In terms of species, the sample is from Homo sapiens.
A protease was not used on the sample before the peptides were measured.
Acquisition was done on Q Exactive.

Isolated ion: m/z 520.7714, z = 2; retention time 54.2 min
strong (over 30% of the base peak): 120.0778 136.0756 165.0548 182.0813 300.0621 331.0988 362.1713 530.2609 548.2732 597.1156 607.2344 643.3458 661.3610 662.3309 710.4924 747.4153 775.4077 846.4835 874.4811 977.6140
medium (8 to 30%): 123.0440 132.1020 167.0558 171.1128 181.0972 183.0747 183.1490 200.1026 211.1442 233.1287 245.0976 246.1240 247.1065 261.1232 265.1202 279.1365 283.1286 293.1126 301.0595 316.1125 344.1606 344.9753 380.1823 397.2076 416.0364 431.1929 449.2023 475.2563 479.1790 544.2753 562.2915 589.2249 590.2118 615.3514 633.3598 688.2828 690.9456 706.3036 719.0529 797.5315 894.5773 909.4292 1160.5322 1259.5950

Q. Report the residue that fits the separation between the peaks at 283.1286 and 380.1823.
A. The distance between the peaks is 97.0537, which fits the residue mass of proline (P), 97.0528.

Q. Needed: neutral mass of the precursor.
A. A neutral mass of 1039.528 Da follows from (m/z − 1.00728) × 2.

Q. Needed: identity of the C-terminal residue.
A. Tyrosine, Y.

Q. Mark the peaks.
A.
182.0813,y1
283.1286,y2
380.1823,y3
211.1442,b2
475.2563,b4
562.2915,b5
661.3610,b6
265.1202,y2-H2O
362.1713,y3-H2O
548.2732,y5-H2O
909.4292,y8-H2O
544.2753,b5-H2O
643.3458,b6-H2O
183.1490,a2
633.3598,a6
449.2023,PYTS internal
136.0756,imm(Y)

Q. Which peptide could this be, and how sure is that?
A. IPYTSVPTY (secure, 99%)

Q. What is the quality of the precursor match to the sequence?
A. We calculate m/z 520.7686, so the error is +5.4 ppm.